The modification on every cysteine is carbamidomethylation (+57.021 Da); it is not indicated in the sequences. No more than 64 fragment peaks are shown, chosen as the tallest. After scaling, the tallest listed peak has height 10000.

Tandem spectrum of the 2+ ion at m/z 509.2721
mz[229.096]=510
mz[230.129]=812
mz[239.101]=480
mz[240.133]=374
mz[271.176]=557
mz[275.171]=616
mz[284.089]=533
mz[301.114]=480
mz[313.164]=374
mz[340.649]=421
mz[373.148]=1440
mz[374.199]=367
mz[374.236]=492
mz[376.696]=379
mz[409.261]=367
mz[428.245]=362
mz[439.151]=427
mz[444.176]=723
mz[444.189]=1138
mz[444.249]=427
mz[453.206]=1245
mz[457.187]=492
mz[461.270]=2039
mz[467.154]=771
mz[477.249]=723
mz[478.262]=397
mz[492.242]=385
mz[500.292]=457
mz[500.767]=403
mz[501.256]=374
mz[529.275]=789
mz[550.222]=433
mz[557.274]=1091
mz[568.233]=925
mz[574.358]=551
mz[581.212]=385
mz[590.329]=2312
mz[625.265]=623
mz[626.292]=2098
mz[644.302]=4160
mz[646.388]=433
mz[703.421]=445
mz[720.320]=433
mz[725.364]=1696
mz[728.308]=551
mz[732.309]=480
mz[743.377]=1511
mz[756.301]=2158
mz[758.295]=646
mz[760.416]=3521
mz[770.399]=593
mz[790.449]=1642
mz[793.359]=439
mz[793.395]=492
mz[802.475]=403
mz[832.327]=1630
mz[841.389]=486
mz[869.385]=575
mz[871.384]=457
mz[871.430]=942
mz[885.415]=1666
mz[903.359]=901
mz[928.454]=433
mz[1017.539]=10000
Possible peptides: not identified

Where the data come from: The biological material was derived from Flavobacterium johnsoniae. Conditions of this sample: medium: CYE medium. The peptides come from proteins digested with trypsin. Which instrument? timsTOF Pro.